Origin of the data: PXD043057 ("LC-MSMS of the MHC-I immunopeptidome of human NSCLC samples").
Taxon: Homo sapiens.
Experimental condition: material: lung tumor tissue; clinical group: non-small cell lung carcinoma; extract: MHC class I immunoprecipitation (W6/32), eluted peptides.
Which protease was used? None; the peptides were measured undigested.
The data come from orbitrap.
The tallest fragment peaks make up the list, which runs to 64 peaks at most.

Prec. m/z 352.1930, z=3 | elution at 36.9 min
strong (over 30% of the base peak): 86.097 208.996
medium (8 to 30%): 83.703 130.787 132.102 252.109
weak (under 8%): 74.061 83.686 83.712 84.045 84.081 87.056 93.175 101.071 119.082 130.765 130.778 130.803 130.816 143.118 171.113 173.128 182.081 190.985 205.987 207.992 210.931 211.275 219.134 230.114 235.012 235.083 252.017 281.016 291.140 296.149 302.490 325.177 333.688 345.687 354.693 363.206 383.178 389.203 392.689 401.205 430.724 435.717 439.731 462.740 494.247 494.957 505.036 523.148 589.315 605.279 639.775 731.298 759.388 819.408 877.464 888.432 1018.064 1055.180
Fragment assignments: y1 at 132.102, y2 at 219.134, b2 at 252.109, b4 at 494.247, b6++ at 354.693, b2-NH3 at 235.083, b6-H2O++ at 345.687, b7-NH3 at 819.408, a1 at 87.056, immonium T at 74.061, immonium Q-NH3 at 84.045, immonium K-NH3 at 84.081, immonium L/I at 86.097, immonium Q at 101.071
Shortlist:
1. NHNKITQSL - 0.99
Modifications: none
Molecular formula: C44H75N15O15
Calculated monoisotopic mass: 1053.5567 Da
Error: +0.4 ppm